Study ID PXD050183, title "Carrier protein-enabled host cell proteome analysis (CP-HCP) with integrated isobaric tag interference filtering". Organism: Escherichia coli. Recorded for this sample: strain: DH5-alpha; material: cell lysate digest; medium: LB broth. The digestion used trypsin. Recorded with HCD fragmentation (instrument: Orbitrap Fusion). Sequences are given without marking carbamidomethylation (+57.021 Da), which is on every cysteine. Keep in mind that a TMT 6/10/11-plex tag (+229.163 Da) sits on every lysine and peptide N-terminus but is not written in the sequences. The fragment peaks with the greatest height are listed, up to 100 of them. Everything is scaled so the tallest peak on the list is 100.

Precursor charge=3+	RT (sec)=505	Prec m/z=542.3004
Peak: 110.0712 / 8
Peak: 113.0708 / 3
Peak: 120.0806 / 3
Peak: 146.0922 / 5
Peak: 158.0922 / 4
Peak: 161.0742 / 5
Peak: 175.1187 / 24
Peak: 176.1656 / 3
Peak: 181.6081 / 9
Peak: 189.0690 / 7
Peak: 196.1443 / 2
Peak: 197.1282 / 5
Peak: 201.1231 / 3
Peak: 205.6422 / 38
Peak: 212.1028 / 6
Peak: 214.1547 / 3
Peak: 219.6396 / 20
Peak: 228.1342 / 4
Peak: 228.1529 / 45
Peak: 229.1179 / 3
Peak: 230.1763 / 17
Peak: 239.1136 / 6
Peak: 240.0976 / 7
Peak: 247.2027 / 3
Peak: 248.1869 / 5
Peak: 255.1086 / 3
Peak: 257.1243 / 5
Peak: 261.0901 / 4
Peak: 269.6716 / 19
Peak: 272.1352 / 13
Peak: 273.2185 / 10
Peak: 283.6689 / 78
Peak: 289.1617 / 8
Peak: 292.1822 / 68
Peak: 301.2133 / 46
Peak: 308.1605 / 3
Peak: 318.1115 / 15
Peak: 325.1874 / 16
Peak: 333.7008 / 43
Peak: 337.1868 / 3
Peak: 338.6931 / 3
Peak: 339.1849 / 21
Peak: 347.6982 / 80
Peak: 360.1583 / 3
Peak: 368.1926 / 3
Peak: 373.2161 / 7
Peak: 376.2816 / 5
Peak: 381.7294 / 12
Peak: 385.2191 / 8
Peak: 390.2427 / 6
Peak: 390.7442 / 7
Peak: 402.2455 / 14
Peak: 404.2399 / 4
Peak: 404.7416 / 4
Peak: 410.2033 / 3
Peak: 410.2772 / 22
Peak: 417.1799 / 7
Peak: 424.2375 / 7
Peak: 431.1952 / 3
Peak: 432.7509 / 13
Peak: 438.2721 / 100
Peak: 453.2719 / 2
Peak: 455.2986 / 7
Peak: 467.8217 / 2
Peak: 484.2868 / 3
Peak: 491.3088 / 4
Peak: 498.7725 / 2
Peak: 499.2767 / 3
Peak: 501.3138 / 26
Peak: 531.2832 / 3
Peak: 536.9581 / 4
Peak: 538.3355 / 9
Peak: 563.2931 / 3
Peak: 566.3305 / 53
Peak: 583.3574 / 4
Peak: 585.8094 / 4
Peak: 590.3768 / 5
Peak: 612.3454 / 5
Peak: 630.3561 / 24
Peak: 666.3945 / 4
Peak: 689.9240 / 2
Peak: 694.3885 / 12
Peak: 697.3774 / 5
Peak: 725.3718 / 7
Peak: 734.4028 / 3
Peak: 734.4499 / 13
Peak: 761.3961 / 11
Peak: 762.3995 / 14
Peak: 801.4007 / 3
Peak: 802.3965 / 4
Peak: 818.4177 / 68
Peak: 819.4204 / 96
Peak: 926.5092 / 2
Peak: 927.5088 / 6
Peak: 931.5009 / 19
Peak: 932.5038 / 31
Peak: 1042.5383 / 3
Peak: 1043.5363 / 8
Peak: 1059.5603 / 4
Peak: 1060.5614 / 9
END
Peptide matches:
1) AHQQIGMEVLNR (prob. 99%)
Modified residues: only the fixed ones; Chemical formula: C66[13C]4H118N21[15N]O20S; Theoretical neutral mass: 1623.8718 Da; Precursor error: +4.7 ppm; Bond coverage: 11 of 11; From protein: Translation initiation factor IF-3 (infC, P0A709); Location: 136-147; Specificity: one end was not made by the enzyme; Order not fixed by the main ion series: none
Interpreted peaks:
| m/z | ion |
|---|---|
| 438.2721 | b(2) |
| 347.6982 | b(4)(2+) |
| 283.6689 | b(3)(2+) |
| 818.4177 | y(7) |
| 566.3305 | b(3) |
| 301.2133 | b(1) |
| 501.3138 | y(4) |
| 175.1187 | y(1) |
| 630.3561 | y(5) |
| 410.2772 | a(2) |
| 339.1849 | b(4)-17(2+) |
| 219.6396 | b(2)(2+) |
| 931.5009 | y(8) |
| 318.1115 | int. GME |
| 402.2455 | y(3) |
| 272.1352 | y(2)-17 |
| 432.7509 | b(6)(2+) |
| 694.3885 | b(4) |
| 761.3961 | y(6) |
| 538.3355 | a(3) |
| 110.0712 | imm. H |
| 289.1617 | y(2) |
| 385.2191 | y(3)-17 |
| 424.2375 | b(6)-17(2+) |
| 189.0690 | int. GM |
| 417.1799 | int. GMEV |
| 257.1243 | int. QQ |
| 161.0742 | int. GM-28 |
| 612.3454 | y(5)-18 |
| 261.0901 | int. ME |
| 585.8094 | y(10)-17(2+) |
| 666.3945 | a(4) |
| 228.1342 | int. LN |
| 1059.5603 | y(9) |
| 158.0922 | y(1)-17 |
| 404.2399 | b(5)(2+) |
| 431.1952 | int. IGME |
| 484.2868 | y(4)-17 |
| 1042.5383 | y(9)-17 |
| 338.6931 | b(4)-18(2+) |
| 801.4007 | y(7)-17 |
| 360.1583 | int. MEV |
| 201.1231 | int. EV-28 |
| 229.1179 | int. EV |